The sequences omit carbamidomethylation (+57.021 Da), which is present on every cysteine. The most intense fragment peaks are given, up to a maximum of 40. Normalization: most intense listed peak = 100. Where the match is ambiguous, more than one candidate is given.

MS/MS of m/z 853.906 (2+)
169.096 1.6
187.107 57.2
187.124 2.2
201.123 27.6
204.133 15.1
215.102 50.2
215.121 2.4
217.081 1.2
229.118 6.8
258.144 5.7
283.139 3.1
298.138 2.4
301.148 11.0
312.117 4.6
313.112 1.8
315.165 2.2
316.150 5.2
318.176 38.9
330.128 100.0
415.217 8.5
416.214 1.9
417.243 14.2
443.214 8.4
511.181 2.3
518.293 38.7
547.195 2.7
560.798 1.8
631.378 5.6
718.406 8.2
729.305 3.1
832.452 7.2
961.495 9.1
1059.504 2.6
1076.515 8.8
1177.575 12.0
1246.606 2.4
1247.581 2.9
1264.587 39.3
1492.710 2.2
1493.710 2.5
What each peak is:
* 204.133 = y2
* 318.176 = y3
* 417.243 = y4
* 518.293 = y5
* 631.378 = y6
* 718.406 = y7
* 832.452 = y8
* 961.495 = y9
* 1076.515 = y10
* 1177.575 = y11
* 1264.587 = y12
* 1492.710 = y14
* 215.102 = b2
* 330.128 = b3
* 443.214 = b4
* 301.148 = y3-17
* 1059.504 = y10-17
* 1246.606 = y12-18
* 1247.581 = y12-17
* 312.117 = b3-18
* 187.107 = a2
* 415.217 = a4
* 201.123 = internal-IS
* 217.081 = internal-TD
* 229.118 = internal-DI
* 298.138 = internal-DIS-18
* 315.165 = internal-NSI
* 316.150 = internal-DIS
* 416.214 = internal-NSIT
* 1493.710 = y14+i
Likeliest peptide: DVDISTDENSITVNGK (almost certain, 99%)
Chemical formula: C69H115N19O31
Matched intensity: 95%
Bonds covered: 13 of 15
Precursor neutral mass: 1705.797 Da

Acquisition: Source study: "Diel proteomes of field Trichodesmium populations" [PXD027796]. Experimental condition: organism: Trichodesmium; material: colonies of mixed morphology; setting: open ocean surface, subtropical Atlantic; extract: SDS protein extract, tryptic digest. Digestion protease: trypsin. These spectra were measured on Q Exactive HF.